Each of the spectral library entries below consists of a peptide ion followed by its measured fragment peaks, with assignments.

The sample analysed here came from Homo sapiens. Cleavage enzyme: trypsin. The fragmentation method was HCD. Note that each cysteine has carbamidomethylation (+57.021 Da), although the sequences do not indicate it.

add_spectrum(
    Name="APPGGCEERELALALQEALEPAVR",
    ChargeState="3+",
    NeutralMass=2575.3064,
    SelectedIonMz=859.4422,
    peakList={1204.617: (999, "y22^2"), 141.102: (816, "a2"), 836.095: (641, "y23^3 M+1"), 442.276: (636, "y4"), 884.481: (547, "y8"), 169.097: (526, "b2"), 755.437: (525, "y7"), 1012.541: (466, "y9"), 726.849: (384, "b14^2 M+1"), 690.829: (380, "b13^2"), 684.402: (357, "y6"), 726.348: (355, "b14^2"), 835.760: (343, "y23^3"), 120.081: 286, 571.319: (278, "y5"), 1125.632: (217, "y10"), 1196.634: 211, 598.767: (161, "b11^2"), 634.288: (160, "b12^2"), 911.943: (157, "b17^2 M+1"), 782.891: (155, "b15^2"), 175.118: (148, "y1"), 185.164: 143, 1197.666: 133, 847.427: 128, 911.438: (125, "b17^2"), 136.076: 116, 274.121: 114, 947.463: 113, 1197.097: 110, 816.416: 109, 1451.681: (105, "b14"), 642.306: 103, 956.486: 100, 101.071: (99, "Imm-Q"), 1156.081: (98, "y21^2"), 655.308: 96, 988.496: 90, 995.513: (90, "y9-NH3"), 846.918: (89, "b16^2")}
)
Match confidence: very high

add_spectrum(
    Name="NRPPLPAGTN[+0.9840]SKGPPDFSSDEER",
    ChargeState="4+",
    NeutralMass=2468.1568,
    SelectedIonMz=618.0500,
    peakList={578.343: (999, "b5"), 129.102: 494, 120.081: (440, "Imm-F"), 550.347: (420, "a5"), 136.076: 382, 137.117: 297, 271.152: (284, "b2"), 110.072: 258, 1235.510: (232, "y11"), 141.102: (223, "internal PA-CO"), 862.879: (219, "y16^2 M+1"), 725.832: (215, "y13^2"), 852.460: 214, 219.134: 191, 368.201: (186, "b3"), 143.118: 183, 1178.504: (179, "y10"), 169.097: (177, "internal PA"), 147.113: 173, 185.128: 161, 631.619: 153, 175.120: (153, "y1"), 233.133: (149, "b4^2"), 1081.445: (145, "y9"), 115.087: 140, 897.894: (138, "y17^2"), 722.303: (131, "y6"), 254.125: (130, "b2-NH3"), 612.337: 128, 304.163: (125, "y2"), 249.161: 125, 201.124: 124, 869.371: (120, "y7"), 862.380: (119, "y16^2"), 173.129: 112, 102.056: (110, "Imm-E"), 226.119: (104, "internal PAG"), 130.087: 103, 589.757: (103, "y10^2"), 433.207: (103, "y3")}
)
Match confidence: high

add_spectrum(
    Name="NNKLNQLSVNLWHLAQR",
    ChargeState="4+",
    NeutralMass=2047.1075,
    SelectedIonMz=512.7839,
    peakList={179.048: 999, 129.102: 332, 612.334: (302, "y10^2"), 624.356: (279, "y5"), 745.418: 261, 810.431: (251, "y6"), 454.192: 251, 120.081: 193, 616.376: 177, 844.486: 161, 487.297: (153, "y4"), 503.294: 150, 567.277: 148, 519.284: (145, "y8^2"), 201.123: 142, 160.042: 140, 354.110: 136, 159.112: 134, 695.364: 130, 644.354: 103, 374.214: (103, "y3"), 229.154: 100, 546.298: 97, 712.372: (95, "b6"), 159.091: (94, "Imm-W"), 175.118: (93, "y1"), 301.147: (88, "internal SVN"), 133.043: 88, 584.307: 86, 110.071: (84, "Imm-H"), 133.127: 84, 529.287: 83, 105.066: 82, 136.075: 79, 923.511: (78, "y7"), 196.144: 77, 568.817: (77, "y9^2"), 229.117: 71, 101.071: (71, "Imm-Q"), 543.335: 68}
)
Match confidence: very high